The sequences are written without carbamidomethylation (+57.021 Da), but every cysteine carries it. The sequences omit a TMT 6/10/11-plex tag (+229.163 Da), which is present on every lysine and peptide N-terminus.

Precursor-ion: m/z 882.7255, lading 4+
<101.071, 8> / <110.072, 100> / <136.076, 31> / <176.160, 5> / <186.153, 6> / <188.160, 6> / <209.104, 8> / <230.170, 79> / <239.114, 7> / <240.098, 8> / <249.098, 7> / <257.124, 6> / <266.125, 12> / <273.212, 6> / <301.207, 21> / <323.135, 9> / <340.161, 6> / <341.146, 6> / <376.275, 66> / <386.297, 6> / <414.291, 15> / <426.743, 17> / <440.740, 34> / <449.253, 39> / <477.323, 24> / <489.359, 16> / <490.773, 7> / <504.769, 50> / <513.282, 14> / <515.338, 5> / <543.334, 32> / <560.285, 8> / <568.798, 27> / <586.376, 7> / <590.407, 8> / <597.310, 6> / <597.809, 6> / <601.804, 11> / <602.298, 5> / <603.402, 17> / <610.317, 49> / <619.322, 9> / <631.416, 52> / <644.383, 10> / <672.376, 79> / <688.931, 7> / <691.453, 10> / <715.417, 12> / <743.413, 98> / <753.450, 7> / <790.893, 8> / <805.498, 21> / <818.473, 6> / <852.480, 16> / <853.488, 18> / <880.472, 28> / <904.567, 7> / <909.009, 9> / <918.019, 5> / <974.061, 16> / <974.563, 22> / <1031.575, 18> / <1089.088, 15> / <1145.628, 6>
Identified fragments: Q immonium (101.07), H immonium (110.07), int(AH) (209.10), cleaved tag (230.17), int(QQ) (257.12), int(HQ) (266.13), a1 (273.21), b1 (301.21), y1 (376.28), a2 (386.30), b2 (414.29), b6^2 (440.74), y2 (477.32), b7^2 (504.77), a3 (515.34), b3 (543.33), b8-NH3^2 (560.29), b8^2 (568.80), y3 (590.41), b9-H2O^2 (610.32), b9^2 (619.32), y7^2 (631.42), a4 (644.38), b4 (672.38), y8^2 (688.93), y4 (691.45), a5 (715.42), b5 (743.41), y9^2 (753.45), b12^2 (790.89), y5 (805.50), a6 (852.48), y11^2 (853.49), b6 (880.47), y6 (904.57), y12-NH3^2 (909.01), y13^2 (974.06), y13^2 M+1 (974.56), y14^2 (1031.58), y15^2 (1089.09), y16^2 (1145.63)
Putative peptide: ALQ(deam)EAHQQTLDDLQAEEDKVNTLTK at M+1
Match confidence: very likely
Could also be: none close
Modified residues: deamidation on Q3
Bond coverage: 22 of 24
Neutral mass: 3526.873 Da (M+1 peak)
Stretches of unproven order: L13-Q14, A15-E16

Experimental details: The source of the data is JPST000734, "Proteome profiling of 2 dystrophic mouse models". The sample was prepared from Mus musculus. Experimental condition: strain: C57BL/6 background; material: tibialis anterior muscle; health: mixed: healthy and Duchenne muscular dystrophy models; time: 80 weeks of age; multiplexed genotypes: wild type, mdx, mdx52 (3 mice each); fraction: IEF fraction 26. Protease for the digest: trypsin. MS/MS on Q Exactive, fragmentation by HCD.